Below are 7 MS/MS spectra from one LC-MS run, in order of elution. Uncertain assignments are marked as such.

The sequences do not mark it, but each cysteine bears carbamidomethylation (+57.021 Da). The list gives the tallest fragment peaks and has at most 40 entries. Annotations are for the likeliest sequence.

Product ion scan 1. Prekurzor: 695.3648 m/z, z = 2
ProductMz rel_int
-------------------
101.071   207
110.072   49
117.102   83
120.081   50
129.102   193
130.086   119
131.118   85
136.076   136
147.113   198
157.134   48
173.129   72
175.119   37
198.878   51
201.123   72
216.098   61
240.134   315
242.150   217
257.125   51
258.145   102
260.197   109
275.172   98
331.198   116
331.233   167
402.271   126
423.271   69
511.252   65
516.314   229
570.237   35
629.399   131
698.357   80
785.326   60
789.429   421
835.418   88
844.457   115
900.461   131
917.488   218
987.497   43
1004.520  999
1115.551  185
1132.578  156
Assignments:
147.113  y1 +K
260.197  y2 +L
331.233  y3 +A
402.271  y4 +A
516.314  y5 +N
629.399  y6 +L
789.429  y7 +C
917.488  y8 +Q
1004.520  y9 +S
1132.578  y10 +Q
258.145  b3 +GSL
129.102  y1-H2O
130.086  y1-NH3
900.461  y8-NH3
987.497  y9-NH3
1115.551  y10-NH3
240.134  b3-H2O
173.129  int. SL-CO
201.123  int. SL
216.098  int. QS
242.150  int. LQ
257.125  int. NAA
101.071  imm Q
Potential peptides:
#1 GSLQSQCLNAALK, 99%
Modified residues: only the fixed ones
Mass error: +4.9 ppm
Bond coverage: 10 of 12
Order taken from the database: G1-L3

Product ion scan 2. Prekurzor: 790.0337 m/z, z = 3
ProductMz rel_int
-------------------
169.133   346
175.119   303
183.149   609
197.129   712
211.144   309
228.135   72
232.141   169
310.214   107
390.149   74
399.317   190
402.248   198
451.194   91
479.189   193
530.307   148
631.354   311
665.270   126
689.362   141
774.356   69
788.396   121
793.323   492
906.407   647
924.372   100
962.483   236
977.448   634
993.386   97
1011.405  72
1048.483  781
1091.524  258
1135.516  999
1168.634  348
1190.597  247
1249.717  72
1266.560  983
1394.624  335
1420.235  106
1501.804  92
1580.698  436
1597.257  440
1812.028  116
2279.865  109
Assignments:
175.119  y1 +R
232.141  y2 +G
402.248  y4 +GL
530.307  y5 +Q
631.354  y6 +T
906.407  y8 +DC
977.448  y9 +A
1048.483  y10 +A
1135.516  y11 +S
1266.560  y12 +M
1394.624  y13 +Q
1580.698  y14 +W
197.129  b2 +VP
310.214  b3 +L
788.396  b7
774.356  y7-NH3
169.133  a2
183.149  int. PL-CO
211.144  int. PL
228.135  int. GLG
479.189  int. PEDH
665.270  int. PEDHW
793.323  int. PEDHWQ
Potential peptides:
#1 VPLPEDHWQMSAADCTQGLGR, 99%
Modified residues: only the fixed ones
Mass error: +2.4 ppm
Bond coverage: 14 of 20
Order taken from the database: V1-P2, P4-H7, D14-C15, G18-L19

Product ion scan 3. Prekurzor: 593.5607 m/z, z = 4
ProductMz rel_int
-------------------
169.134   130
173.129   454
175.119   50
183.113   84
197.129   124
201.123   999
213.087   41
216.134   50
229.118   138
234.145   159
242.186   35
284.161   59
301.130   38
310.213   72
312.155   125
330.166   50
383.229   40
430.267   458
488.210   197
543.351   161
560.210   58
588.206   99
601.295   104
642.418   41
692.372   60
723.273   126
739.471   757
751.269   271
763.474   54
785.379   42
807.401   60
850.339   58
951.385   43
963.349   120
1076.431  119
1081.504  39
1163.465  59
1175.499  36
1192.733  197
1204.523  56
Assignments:
234.145  y2 +SK
430.267  y4 +PV
543.351  y5 +L
642.418  y6 +V
739.471  y7 +P
1192.733  y11
229.118  b2 +DL
330.166  b3 +T
216.134  y2-H2O
312.155  b3-H2O
201.123  a2
169.134  int. PV-CO
197.129  int. PV
213.087  int. PD
242.186  int. LK
284.161  int. PVS
301.130  int. HY
310.213  int. PVL
Potential peptides:
#1 DLTVGYDDHYPDLKPVLPVSK, 90%
Modified residues: none
Mass error: +1.2 ppm
Bond coverage: 8 of 20
Order taken from the database: D1-L2, V4-Y10, P11-K14, P18-V19, S20-K21
Looks chimeric with: RTDDIPSWDQEFLR (3+, m/z 593.29): y1 175.119, b4 488.210, b5 601.295, y5 692.372, b7 785.379, y6 807.401

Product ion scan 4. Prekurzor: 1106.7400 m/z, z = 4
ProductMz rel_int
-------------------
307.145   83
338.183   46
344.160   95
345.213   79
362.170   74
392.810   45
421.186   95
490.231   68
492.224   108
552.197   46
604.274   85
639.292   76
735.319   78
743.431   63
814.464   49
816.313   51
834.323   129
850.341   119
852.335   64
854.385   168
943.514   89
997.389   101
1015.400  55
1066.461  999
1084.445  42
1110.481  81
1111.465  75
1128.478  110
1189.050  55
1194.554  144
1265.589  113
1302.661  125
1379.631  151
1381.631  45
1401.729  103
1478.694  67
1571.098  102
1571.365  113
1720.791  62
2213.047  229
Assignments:
307.145  y2 +CK
421.186  y3 +N
492.224  y4 +A
639.292  y5 +F
854.385  y7 +SQ
1066.461  y9 +PD
1194.554  y10 +K
1265.589  y11 +A
1379.631  y12 +N
1478.694  y13 +V
1720.791  y15 +NQ
2213.047  y19
552.197  b5
852.335  b8 +AQT
1015.400  b9 +Y
1128.478  b10 +L
834.323  b8-H2O
997.389  b9-H2O
1110.481  b10-H2O
1111.465  b10-NH3
344.160  int. PYT-H2O
362.170  int. PYT
490.231  int. PYTQ
604.274  int. PYTQN
Potential peptides:
#1 YSADDAQTYLPYTQNMDAYLDTYNQVNAKPDSQFANCK, 90%
Modified residues: only the fixed ones
Mass error: -0.3 ppm
Bond coverage: 16 of 37
Order taken from the database: Y1-D5, A6-T8, P11-Y19, L20-Y23, N24-Q25, P30-D31, S32-Q33, C37-K38

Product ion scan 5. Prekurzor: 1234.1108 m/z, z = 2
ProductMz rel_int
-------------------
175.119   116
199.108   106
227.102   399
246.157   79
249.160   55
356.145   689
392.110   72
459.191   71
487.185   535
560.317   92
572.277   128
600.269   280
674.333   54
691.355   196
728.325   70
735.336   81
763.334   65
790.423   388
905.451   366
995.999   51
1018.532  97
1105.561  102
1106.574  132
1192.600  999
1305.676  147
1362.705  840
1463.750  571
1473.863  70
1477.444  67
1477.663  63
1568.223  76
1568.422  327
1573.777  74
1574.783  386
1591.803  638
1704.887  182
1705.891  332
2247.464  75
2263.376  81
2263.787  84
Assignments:
175.119  y1 +R
246.157  y2 +A
560.317  y5 +NSI
691.355  y6 +M
790.423  y7 +V
905.451  y8 +D
1018.532  y9 +I
1105.561  y10 +S
1192.600  y11 +S
1305.676  y12 +I
1362.705  y13 +G
1463.750  y14 +T
1591.803  y15 +Q
1704.887  y16 +I
763.334  b6
674.333  y6-NH3
1574.783  y15-NH3
249.160  a2
735.336  a6
199.108  int. PE-CO
227.102  int. PE
356.145  int. PEE
487.185  int. PEEM
600.269  int. PEEMI
728.325  int. PEEMIQ
1106.574  y10 isotope
1705.891  y16 isotope
Potential peptides:
#1 IYPEEMIQTGISSIDVMNSIAR, 99%
Modified residues: none
Mass error: -2.6 ppm
Bond coverage: 14 of 21
Order taken from the database: I1-M6, N18-I20

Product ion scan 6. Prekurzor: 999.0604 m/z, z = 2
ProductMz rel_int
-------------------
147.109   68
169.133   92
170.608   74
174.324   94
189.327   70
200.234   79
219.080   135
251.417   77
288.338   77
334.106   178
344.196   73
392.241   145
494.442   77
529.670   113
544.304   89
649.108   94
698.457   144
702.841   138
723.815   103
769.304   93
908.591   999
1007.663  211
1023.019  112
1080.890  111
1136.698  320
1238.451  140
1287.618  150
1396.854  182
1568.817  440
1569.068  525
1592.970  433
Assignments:
698.457  y6
908.591  y8 +PI
1007.663  y9 +V
1136.698  y10 +E
1396.854  y12 +FL
1592.970  y14 +PV
219.080  b2 +M[Oxidation]A
334.106  b3 +D
344.196  int. PVF
Potential peptides:
#1 M[Oxidation]ADAPVFLEVPIPLLTVR, 90%
Modified residues: oxidation on M1
Mass error: -0.2 ppm
Bond coverage: 8 of 17
Order taken from the database: M1-A2, P5-V6, F7-L8, P11-I12, P13-R18

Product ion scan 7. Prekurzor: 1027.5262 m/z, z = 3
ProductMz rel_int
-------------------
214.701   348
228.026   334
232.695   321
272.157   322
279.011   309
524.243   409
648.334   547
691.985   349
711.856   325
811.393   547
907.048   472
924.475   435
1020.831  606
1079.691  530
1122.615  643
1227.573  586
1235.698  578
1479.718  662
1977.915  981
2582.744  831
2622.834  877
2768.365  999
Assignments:
648.334  y6
811.393  y7 +Y
924.475  y8 +L
1227.573  y11 +SSE
1122.615  b10
1235.698  b11 +L
Potential peptides:
#1 LIGPQELIEELTDTTLSSSELYGSSLER, 60%

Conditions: The sample material stems from Schistosoma mansoni. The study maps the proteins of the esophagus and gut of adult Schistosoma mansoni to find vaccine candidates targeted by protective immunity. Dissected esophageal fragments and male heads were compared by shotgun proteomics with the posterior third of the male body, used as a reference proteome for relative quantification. Sample details: material: esophageal fragment; time: adult, 45 days after mouse infection. Digest: trypsin.